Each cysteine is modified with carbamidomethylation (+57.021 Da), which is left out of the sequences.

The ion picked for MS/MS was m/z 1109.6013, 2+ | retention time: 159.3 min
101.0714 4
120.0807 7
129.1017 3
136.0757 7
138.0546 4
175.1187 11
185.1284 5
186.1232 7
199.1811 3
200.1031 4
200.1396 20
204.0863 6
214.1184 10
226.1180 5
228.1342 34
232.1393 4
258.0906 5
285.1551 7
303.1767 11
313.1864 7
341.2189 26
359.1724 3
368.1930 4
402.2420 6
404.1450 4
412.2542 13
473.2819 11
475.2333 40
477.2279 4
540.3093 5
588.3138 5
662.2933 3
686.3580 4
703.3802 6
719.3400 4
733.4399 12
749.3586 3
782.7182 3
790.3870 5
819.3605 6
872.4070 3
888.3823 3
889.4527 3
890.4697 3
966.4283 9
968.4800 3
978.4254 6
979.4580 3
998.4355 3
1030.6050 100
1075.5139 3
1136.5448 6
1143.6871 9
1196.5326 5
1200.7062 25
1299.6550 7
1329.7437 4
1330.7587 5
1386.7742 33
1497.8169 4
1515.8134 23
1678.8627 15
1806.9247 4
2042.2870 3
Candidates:
1. NILAQYEGEGIPTVFIAVAGR (0.99)
Mods: none; Elemental formula: C101H160N26O30; Error: +3.9 ppm; From protein: PurE domain-containing protein (DPMN_107714, A0A9D4QK77); Order taken from the database: N1-I2, P12-V14, F15-I16
Assigned peaks: y1 at 175.1187, y2 at 232.1393, y3 at 303.1767, y4 at 402.2420, y5 at 473.2819, y7 at 733.4399, y10 at 1030.6050, y11 at 1143.6871, y12 at 1200.7062, y13 at 1329.7437, y14 at 1386.7742, y15 at 1515.8134, y16 at 1678.8627, y17 at 1806.9247, b2 at 228.1342, b3 at 341.2189, b4 at 412.2542, b5 at 540.3093, b6 at 703.3802, b8 at 889.4527, b10 at 1075.5139, y15-H2O at 1497.8169, b6-NH3 at 686.3580, b8-NH3 at 872.4070, a2 at 200.1396, LA internal at 185.1284, AQ internal at 200.1031, LAQ internal at 313.1864, imm. Q at 101.0714, imm. F at 120.0807, imm. Y at 136.0757

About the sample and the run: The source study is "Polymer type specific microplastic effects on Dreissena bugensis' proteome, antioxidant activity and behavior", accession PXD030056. The biological source of the sample is Dreissena rostriformis bugensis. Conditions of this sample: material: digestive gland. The protease here was trypsin. These spectra were measured on Q Exactive HF-X.